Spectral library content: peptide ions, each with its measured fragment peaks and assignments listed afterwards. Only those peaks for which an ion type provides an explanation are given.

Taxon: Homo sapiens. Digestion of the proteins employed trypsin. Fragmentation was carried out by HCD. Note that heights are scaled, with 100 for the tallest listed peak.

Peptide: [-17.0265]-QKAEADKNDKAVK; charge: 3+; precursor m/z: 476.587
129.102	100	y1-H2O
130.086	21	y1-NH3
147.113	26	y1
222.124	11	b2-H2O
223.108	4	b2-NH3
240.135	23	b2
246.182	8	y2
272.125	3	internal-AEA
293.161	12	b3-H2O
311.172	14	b3
317.218	7	y3
358.172	4	internal-DKN
401.743	5	y7 2+
412.218	4	a4
429.210	8	internal-ADKN
440.214	5	b4
445.313	7	y4
459.259	3	y8 2+
494.775	6	y9 2+
511.250	4	b5
550.293	3	y10-H2O 2+
560.340	6	y5
591.792	6	b11 2+
594.815	7	y11 2+
626.278	4	b6
656.374	4	y6-H2O
674.384	10	y6
Reliability: 99%

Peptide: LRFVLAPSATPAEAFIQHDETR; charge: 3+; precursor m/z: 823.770
101.071	8	Q immonium
110.072	20	H immonium
120.081	44	F immonium
141.102	13	internal-AP-CO
157.134	9	internal-LA-CO
167.082	10	internal-PS-H2O
169.097	25	internal-AP
175.119	14	y1
185.092	10	internal-PS
185.129	7	internal-LA
270.145	11	internal-ATP
276.167	32	y2
298.140	37	internal-PAE
329.151	8	y5 2+
357.177	9	internal-PSAT
369.177	22	internal-PAEA
405.209	21	y3
433.766	14	b8-H2O 2+
449.723	8	y7 2+
516.245	8	internal-PAEAF
520.237	17	y4
523.257	15	y8 2+
528.814	16	b10 2+
558.775	11	y9 2+
629.414	23	b5
657.295	52	y5
658.815	8	y11 2+
672.455	8	a6
677.379	9	b13 2+
700.451	88	b6
707.342	53	y12 2+
712.898	8	b14 2+
713.400	8	b14 2+ M+1
767.344	9	y6-H2O
768.324	10	y6-NH3
785.354	65	y6
818.098	13	precursor-NH3 3+
866.525	14	b8-H2O
884.535	19	b8
898.438	54	y7
927.578	24	a9
955.573	50	b9
1028.625	43	a10
1038.609	28	b10-H2O
1045.506	59	y8
1056.620	100	b10
1116.543	52	y9
1245.586	31	y10
1316.622	22	y11
1353.754	11	b13
1413.675	84	y12
1424.788	12	b14
1571.861	9	b15
Reliability: 99%